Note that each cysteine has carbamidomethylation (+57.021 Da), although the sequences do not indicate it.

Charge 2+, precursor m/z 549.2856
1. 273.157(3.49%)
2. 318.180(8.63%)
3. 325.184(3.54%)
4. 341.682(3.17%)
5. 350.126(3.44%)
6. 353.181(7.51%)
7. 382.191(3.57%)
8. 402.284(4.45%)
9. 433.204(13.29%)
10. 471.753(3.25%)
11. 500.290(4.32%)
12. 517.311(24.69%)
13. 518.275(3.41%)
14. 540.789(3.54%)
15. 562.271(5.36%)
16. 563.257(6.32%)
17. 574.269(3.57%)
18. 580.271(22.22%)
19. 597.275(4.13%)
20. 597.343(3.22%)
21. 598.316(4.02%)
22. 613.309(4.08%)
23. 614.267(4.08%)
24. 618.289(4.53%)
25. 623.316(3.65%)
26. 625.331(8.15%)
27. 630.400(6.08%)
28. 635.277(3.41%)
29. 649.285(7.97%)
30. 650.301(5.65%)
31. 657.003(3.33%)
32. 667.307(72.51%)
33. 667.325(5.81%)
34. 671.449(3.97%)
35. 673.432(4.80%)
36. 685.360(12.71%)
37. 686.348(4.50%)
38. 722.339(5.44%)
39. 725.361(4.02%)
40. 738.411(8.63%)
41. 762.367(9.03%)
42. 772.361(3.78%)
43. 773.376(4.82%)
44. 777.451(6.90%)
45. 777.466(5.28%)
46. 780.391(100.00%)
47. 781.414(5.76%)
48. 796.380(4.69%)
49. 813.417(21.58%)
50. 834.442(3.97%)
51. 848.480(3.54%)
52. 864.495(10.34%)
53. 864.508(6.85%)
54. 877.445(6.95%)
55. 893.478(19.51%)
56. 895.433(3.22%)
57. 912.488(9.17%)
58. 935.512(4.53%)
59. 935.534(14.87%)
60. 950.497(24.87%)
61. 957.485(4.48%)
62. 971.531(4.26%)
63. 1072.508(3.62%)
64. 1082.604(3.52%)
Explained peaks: 433.204 [y4] | 580.271 [y5] | 667.307 [y6] | 893.478 [y8] | 950.497 [y9] | 318.180 [b3] | 780.391 [b7] | 563.257 [y5-NH3] | 649.285 [y6-H2O] | 762.367 [y7-H2O] | 382.191 [y7-NH3++] | 500.290 [b5-H2O]
Top candidate: FGILSFN(deam)GNK
Probability: 70%
Alternative assignments: FGILSFNGN(deam)K, 25%
Localization is not certain.
Neutral mass: 1096.557 Da

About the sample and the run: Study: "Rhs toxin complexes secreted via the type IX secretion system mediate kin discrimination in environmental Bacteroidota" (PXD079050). Species: Chryseobacterium nematophagum. Recorded for this sample: material: culture supernatant (secreted proteins); time: overnight culture; extract: TCA precipitation. Proteins were proteolysed with trypsin. The data come from timsTOF HT.